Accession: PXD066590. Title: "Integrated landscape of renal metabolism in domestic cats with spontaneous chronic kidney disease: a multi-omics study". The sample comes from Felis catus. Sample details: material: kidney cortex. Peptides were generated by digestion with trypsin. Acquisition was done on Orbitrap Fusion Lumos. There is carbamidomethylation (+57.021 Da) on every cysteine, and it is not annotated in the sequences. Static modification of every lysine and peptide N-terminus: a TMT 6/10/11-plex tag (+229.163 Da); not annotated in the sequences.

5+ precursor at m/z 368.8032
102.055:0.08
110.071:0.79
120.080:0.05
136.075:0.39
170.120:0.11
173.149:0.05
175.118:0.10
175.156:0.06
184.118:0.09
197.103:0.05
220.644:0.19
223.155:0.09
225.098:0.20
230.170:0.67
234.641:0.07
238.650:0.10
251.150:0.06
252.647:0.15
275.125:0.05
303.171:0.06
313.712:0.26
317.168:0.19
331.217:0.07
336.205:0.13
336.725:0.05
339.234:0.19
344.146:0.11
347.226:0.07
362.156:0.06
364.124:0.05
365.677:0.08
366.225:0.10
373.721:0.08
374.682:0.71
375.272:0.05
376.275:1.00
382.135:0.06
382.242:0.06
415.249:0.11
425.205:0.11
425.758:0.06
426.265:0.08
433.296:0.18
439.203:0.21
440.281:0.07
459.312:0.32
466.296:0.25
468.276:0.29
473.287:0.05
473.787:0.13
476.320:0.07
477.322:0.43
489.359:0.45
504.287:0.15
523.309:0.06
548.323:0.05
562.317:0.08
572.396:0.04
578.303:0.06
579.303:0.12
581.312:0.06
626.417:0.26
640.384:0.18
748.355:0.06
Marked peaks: 376.275 y1 | 489.359 y2 | 626.417 y3 | 313.712 y3++ | 382.242 y4++ | 425.758 y5++ | 184.118 b1++ | 504.287 b2 | 252.647 b2++ | 317.168 b3++ | 748.355 b4 | 374.682 b4++ | 439.203 b5++ | 473.787 y6-NH3++ | 365.677 b4-H2O++ | 339.234 a1 | 197.103 int SH-CO | 223.155 int HI-CO | 225.098 int SH | 251.150 int HI | 275.125 int HH | 344.146 int SHH-H2O | 362.156 int SHH | 364.124 int HED-H2O | 382.135 int HED | 102.055 imm. E | 110.071 imm. H | 230.170 intact tag
Interpretation: HHEDEISHHIK 0.99
Error: +0.2 ppm
Share of listed intensity explained: 59%
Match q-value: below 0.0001
Neutral mass: 1838.980 Da
Stretches of unproven order: none